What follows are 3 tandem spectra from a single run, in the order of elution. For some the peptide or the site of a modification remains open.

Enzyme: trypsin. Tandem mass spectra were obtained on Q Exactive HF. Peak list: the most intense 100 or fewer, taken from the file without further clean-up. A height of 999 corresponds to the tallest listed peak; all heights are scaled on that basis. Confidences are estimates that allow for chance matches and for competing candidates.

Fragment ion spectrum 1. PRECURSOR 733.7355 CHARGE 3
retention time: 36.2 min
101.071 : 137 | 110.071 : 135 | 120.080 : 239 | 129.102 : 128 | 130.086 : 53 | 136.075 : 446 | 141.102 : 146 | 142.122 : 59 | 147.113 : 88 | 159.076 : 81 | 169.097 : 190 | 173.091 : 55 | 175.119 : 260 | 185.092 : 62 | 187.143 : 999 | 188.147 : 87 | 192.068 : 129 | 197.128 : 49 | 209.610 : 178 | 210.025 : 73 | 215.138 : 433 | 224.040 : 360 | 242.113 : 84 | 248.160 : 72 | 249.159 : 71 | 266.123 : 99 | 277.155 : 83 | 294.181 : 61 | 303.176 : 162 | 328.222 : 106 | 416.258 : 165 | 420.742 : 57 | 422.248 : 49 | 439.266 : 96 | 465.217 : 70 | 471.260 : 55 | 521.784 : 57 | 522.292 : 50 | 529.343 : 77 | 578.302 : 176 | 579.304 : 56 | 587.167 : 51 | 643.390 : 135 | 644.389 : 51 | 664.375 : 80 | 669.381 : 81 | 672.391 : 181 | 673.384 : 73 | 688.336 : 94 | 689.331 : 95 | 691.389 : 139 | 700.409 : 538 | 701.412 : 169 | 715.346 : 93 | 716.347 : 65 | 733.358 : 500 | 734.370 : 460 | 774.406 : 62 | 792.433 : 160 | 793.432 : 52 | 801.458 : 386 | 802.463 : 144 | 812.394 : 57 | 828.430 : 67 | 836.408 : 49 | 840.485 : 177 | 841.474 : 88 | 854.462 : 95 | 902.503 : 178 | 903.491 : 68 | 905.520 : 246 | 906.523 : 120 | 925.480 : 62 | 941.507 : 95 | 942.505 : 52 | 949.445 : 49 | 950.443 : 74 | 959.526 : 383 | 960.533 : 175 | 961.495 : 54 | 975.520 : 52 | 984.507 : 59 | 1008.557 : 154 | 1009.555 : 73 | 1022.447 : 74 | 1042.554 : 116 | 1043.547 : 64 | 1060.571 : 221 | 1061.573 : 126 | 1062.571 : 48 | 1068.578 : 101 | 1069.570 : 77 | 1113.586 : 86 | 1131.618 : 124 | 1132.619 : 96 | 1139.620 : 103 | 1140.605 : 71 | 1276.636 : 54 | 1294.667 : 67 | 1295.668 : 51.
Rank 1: TILAQHQLYATGTTGNLIQR
ID confidence: 0.50
Competing matches: TLLAQHQLYATGTTGNLIQR (0.50)
Peak assignments, assuming the first:
y1: 175.119
y2: 303.176
y3: 416.258
y4: 529.343
y5: 643.390
y6: 700.409
y7: 801.458
y8: 902.503
y9: 959.526
y10: 1060.571
y11: 1131.618
y12: 1294.667
b2: 215.138
b3: 328.222
b6: 664.375
b7: 792.433
b8: 905.520
b9: 1068.578
b10: 1139.620
y9-H2O: 941.507
y9-H2O++: 471.260
y10-H2O: 1042.554
y10-H2O++: 521.784
y11-H2O: 1113.586
y15-NH3++: 828.430
y18-NH3++: 984.507
b2-H2O: 197.128
a2: 187.143
TG internal: 159.076
AT internal: 173.091
LY-CO internal: 249.159
QH internal: 266.123
LY internal: 277.155
AQHQ internal: 465.217
imm. Q: 101.071
imm. H: 110.071
imm. Y: 136.075
a2 isotope: 188.147
y5 isotope: 644.389
y6 isotope: 701.412
b7 isotope: 793.432
y7 isotope: 802.463
b8 isotope: 906.523
y9-H2O isotope: 942.505
y9 isotope: 960.533
y10 isotope: 1061.573
y10 2nd isotope: 1062.571
y11 isotope: 1132.619
y12 isotope: 1295.668

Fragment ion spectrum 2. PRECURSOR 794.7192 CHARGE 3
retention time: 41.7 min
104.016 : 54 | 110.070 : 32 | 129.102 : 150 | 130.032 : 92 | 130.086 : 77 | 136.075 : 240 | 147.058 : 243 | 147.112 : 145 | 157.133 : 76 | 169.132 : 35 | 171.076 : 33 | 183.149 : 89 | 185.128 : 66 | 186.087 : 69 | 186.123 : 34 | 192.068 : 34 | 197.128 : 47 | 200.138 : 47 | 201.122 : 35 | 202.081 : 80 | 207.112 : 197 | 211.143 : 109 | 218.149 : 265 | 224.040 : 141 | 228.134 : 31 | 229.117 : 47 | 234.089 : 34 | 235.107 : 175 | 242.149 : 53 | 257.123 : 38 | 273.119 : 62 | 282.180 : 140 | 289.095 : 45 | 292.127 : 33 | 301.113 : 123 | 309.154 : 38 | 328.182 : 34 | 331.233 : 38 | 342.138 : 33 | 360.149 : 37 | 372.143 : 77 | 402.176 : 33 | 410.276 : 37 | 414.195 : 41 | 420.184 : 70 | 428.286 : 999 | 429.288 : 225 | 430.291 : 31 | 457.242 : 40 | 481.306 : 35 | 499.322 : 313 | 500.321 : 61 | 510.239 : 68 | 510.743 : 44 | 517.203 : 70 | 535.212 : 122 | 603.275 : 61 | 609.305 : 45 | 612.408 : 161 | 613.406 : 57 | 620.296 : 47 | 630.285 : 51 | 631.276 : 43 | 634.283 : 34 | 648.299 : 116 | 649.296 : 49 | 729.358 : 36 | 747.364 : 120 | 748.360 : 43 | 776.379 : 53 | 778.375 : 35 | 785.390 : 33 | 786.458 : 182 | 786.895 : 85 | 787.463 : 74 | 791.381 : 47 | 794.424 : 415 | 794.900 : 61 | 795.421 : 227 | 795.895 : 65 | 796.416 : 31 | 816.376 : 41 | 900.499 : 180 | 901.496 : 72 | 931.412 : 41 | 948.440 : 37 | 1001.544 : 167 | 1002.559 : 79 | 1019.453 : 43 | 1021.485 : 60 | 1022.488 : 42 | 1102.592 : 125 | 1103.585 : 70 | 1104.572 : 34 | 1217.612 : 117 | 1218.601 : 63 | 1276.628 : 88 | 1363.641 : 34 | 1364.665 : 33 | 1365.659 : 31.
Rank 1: YAGQDIVSNASC[+71.0371]TTNC[+71.0371]LAPLAK
ID confidence: 0.90
Peak assignments:
y1: 147.112
y2: 218.149
y3: 331.233
y4: 428.286
y5: 499.322
y6: 612.408
y7: 786.458
y8: 900.499
y9: 1001.544
y10: 1102.592
y11: 1276.628
b2: 235.107
b3: 292.127
b4: 420.184
b5: 535.212
b6: 648.299
b7: 747.364
b9: 948.440
y1-H2O: 129.102
y1-NH3: 130.086
y2-H2O: 200.138
y2-NH3: 201.122
y4-H2O: 410.276
b4-H2O: 402.176
b5-H2O: 517.203
b6-H2O: 630.285
b6-NH3: 631.276
b7-H2O: 729.358
b8-H2O: 816.376
b9-NH3: 931.412
a2: 207.112
LA-CO internal: 157.133
PL-CO internal: 183.149
LA internal: 185.128
GQ internal: 186.087
SN internal: 202.081
PL internal: 211.143
DI internal: 229.117
AGQ internal: 257.123
SNA internal: 273.119
LAP internal: 282.180
NC[+71.0371] internal: 289.095
GQD internal: 301.113
SNAS internal: 360.149
GQDI internal: 414.195
imm. Y: 136.075
y4 isotope: 429.288
y4 2nd isotope: 430.291
y5 isotope: 500.321
y7 isotope: 787.463
y8 isotope: 901.496

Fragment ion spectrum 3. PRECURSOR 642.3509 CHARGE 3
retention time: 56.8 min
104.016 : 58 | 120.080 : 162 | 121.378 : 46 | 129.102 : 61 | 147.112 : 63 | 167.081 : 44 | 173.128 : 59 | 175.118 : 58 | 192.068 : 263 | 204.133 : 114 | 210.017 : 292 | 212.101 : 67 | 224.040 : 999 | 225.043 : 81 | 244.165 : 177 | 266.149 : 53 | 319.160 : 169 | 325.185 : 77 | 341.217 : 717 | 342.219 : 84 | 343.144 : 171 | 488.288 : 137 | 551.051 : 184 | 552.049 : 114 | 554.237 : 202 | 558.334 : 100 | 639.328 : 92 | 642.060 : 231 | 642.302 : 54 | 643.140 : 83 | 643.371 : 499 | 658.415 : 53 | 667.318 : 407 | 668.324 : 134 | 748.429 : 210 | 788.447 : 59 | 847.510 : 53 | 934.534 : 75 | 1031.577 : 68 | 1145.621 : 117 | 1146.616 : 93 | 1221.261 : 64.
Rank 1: C[+71.0371]PAPNLLGGPSVFIFPPK
ID confidence: 0.90
Peak assignments:
y1: 147.112
y2: 244.165
y3: 341.217
y4: 488.288
y6: 748.429
y7: 847.510
y8: 934.534
y9: 1031.577
y11: 1145.621
b3: 343.144
b5: 554.237
b6: 667.318
y1-H2O: 129.102
a6: 639.328
PN internal: 212.101
PAP internal: 266.149
PNL internal: 325.185
imm. F: 120.080
y3 isotope: 342.219
b6 isotope: 668.324
y11 isotope: 1146.616